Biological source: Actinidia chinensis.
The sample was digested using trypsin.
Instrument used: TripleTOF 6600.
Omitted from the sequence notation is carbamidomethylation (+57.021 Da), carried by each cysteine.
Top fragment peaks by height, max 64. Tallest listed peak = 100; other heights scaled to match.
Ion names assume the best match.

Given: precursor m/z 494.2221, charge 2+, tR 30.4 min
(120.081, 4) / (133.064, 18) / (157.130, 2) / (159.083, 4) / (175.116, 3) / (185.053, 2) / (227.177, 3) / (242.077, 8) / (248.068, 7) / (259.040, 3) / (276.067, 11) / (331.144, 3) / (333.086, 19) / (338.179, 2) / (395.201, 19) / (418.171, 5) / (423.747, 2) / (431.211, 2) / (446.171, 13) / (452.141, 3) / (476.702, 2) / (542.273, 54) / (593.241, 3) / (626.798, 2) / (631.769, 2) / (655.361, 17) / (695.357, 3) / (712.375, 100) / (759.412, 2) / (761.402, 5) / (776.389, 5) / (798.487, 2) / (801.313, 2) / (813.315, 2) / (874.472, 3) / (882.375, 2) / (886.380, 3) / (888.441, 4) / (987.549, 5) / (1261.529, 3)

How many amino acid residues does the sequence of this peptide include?
8 amino acid residues.

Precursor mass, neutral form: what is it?
986.430 Da, i.e. (m/z − 1.00728) × 2.

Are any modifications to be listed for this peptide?
No, there is none to report.

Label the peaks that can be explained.
175.116 [y1], 338.179 [y2], 395.201 [y3], 542.273 [y4], 655.361 [y5], 712.375 [y6], 276.067 [b2], 333.086 [b3], 446.171 [b4], 593.241 [b5], 813.315 [b7], 695.357 [y6-NH3], 248.068 [a2], 331.144 [int CGL], 120.081 [immonium F]

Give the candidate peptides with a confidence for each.
- DCGLFGYR (confidence 0.99)

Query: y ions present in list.
y1, y2, y3, y4, y5 and y6.

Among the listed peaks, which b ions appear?
b2, b3, b4, b5 and b7.

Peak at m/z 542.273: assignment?
Ion: y4. m/z: 542.273. Corresponds to the last 4 residues (FGYR), charge 1+.

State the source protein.
GMP synthase [glutamine-hydrolyzing] (CEY00_Acc20019, A0A2R6Q8E2), residues 123 to 130; the same sequence is also encoded elsewhere (other genes: 1).